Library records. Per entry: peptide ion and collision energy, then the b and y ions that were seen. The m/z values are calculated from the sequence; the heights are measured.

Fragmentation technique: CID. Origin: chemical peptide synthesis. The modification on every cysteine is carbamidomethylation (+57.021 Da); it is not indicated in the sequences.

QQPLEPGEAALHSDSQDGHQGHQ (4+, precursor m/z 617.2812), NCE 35
235.111 24 y4^2; 257.124 169 b2; 260.112 24 y7^3;
284.135 302 y2; 331.809 224 y9^3; 332.152 224 y6^2;
341.157 234 y3; 354.177 96 b3; 370.152 11 y10^3;
389.665 63 y7^2; 399.162 30 y11^3; 444.849 263 y12^3;
467.261 97 b4; 469.215 80 y4; 482.543 109 y13^3;
497.210 391 y9^2; 506.222 175 y14^3; 529.901 615 y15^3;
591.923 107 y17^3; 598.240 256 y11^2; 606.274 153 y5;
624.274 999 y18^3; 636.323 38 b12^2; 663.296 101 y6;
666.769 975 y12^2; 667.288 975 y19^3; 679.839 34 b13^2;
693.357 69 b6; 704.982 104 y20^3; 709.323 10 b20^3;
723.311 283 y13^2; 728.330 192 b21^3; 750.378 36 b7;
758.830 444 y14^2; 778.323 99 y7; 780.868 72 b15^2;
794.348 270 y15^2; 844.897 35 b16^2; 858.870 147 y16^2;
879.421 73 b8; 902.411 61 b17^2; 906.381 16 y8;
930.922 24 b18^2; 935.907 613 y18^2; 950.458 30 b9;
993.413 61 y9; 999.451 21 b19^2; 1021.495 30 b10;
1056.970 37 y20^2; 1063.480 23 b20^2; 1105.496 9 y21^2;
1108.440 26 y10; 1134.579 9 b11; 1169.526 6 y22^2;
1195.472 13 y11

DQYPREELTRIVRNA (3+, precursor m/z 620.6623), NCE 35
204.098 20 y2; 230.137 17 y4^2; 244.093 207 b2;
330.659 7 b5^2; 360.199 100 y3; 395.180 19 b6^2;
407.156 105 b3; 415.254 73 y7^2; 459.267 126 y4;
471.796 999 y8^2; 504.209 100 b4; 516.243 102 b8^2;
536.317 690 y9^2; 566.767 504 b9^2; 572.352 329 y5;
644.818 93 b10^2; 660.310 77 b5; 678.889 53 y11^2;
701.360 152 b11^2; 727.415 175 y12^2; 728.453 79 y6;
750.894 138 b12^2; 789.353 260 b6; 828.944 145 b13^2;
829.500 156 y7; 885.966 291 b14^2; 918.395 258 b7;
942.584 43 y8; 1031.479 26 b8; 1071.627 12 y9

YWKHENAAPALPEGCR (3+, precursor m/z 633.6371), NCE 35
196.589 2 y3^2; 261.110 47 y4^2; 308.156 4 b4^2;
309.637 97 y5^2; 335.150 6 y2; 350.150 87 b2;
366.179 32 y6^2; 372.677 13 b5^2; 392.171 48 y3;
429.698 32 b6^2; 450.224 419 y8^2; 465.217 55 b7^2;
478.245 171 b3; 485.742 54 y9^2; 500.735 583 b8^2;
521.214 41 y4; 521.261 41 y10^2; 549.262 84 b9^2;
578.282 51 y11^2; 584.780 263 b10^2; 615.304 454 b4;
618.266 999 y5; 641.322 161 b11^2; 642.804 20 y12^2;
689.849 25 b12^2; 711.333 35 y13^2; 731.350 145 y6;
744.346 33 b5; 775.381 66 y14^2; 782.881 24 b14^2;
802.388 73 y7; 858.389 23 b6; 862.896 27 b15^2;
868.420 15 y15^2; 899.440 529 y8; 929.426 35 b7;
970.477 24 y9; 1000.464 343 b8; 1041.515 6 y10;
1097.516 2 b9; 1168.553 21 b10; 1281.637 52 b11;
1284.600 1 y12

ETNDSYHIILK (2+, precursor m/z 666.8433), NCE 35
231.098 28 b2; 260.197 347 y2; 312.216 2 y5^2;
345.140 27 b3; 373.281 512 y3; 424.164 42 b7^2;
437.263 147 y7^2; 460.167 80 b4; 486.365 442 y4;
494.777 59 y8^2; 537.249 34 b9^2; 547.199 38 b5;
551.798 999 y9^2; 602.322 638 y10^2; 623.424 629 y5;
710.263 27 b6; 786.487 485 y6; 847.322 234 b7;
873.519 791 y7; 960.406 370 b8; 988.546 298 y8;
1073.490 347 b9; 1102.589 275 y9; 1186.574 371 b10;
1203.637 11 y10

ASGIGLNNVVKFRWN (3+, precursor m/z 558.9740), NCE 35
159.076 4 b2; 216.098 13 b3; 238.124 1 y3^2;
319.140 5 y2; 329.182 92 b4; 375.706 14 y5^2;
386.203 17 b5; 425.240 9 y6^2; 475.241 6 y3;
499.287 16 b6; 527.306 12 b11^2; 531.796 40 y8^2;
588.817 64 y9^2; 613.330 3 b7; 622.310 12 y4;
645.359 97 y10^2; 673.870 999 y11^2; 678.891 14 b13^2;
727.373 2 b8; 730.412 61 y12^2; 750.405 24 y5;
758.923 417 y13^2; 771.931 20 b14^2; 802.439 54 y14^2;
826.442 2 b9; 849.473 8 y6; 925.510 5 b10;
948.541 1 y7; 1053.605 1 b11; 1176.627 1 y9